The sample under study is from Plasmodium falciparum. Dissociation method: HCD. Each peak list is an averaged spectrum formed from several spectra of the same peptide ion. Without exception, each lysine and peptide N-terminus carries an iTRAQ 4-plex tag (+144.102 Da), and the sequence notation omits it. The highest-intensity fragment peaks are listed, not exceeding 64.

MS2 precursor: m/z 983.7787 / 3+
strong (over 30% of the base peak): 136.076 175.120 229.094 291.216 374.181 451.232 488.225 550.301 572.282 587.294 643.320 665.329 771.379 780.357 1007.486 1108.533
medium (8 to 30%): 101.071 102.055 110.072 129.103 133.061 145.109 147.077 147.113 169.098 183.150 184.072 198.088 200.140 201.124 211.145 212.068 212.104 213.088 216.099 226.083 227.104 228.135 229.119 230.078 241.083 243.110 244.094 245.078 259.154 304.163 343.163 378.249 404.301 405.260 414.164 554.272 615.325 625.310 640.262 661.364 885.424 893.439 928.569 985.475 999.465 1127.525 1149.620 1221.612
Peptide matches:
#1 NDPTAQNNQNEENDLTNIDDVFER [very strong, 99%]
Modifications: only the fixed ones | Molecular formula: C117[13C]3H185N36[15N]O50 | Intensity explained: 63% | Bond coverage: 18 of 23
Ion assignments: b2 at 374.181; y9 at 1108.533; y6 at 780.357; y4 at 550.301; b6 at 771.379; y5 at 665.329; y8 at 1007.486; b5 at 643.320; y1 at 175.120; b4 at 572.282; y3 at 451.232; internal NN at 229.094; internal ND at 230.078; internal NE at 244.094; internal NE-18 at 226.083; y7 at 893.439; b7 at 885.424; intact tag at 145.109; internal NI at 228.135; internal TN at 216.099; b1 at 259.154; internal NI-28 at 200.140; y10 at 1221.612; immonium E at 102.055; internal DL at 229.119; b8 at 999.465; b4-18 at 554.272; internal NDL at 343.163; internal DL-28 at 201.124; internal DP at 213.088; b5-18 at 625.310; immonium Q at 101.071; y2 at 304.163; a5 at 615.325; b9 at 1127.525; internal QN at 243.110; internal TN-18 at 198.088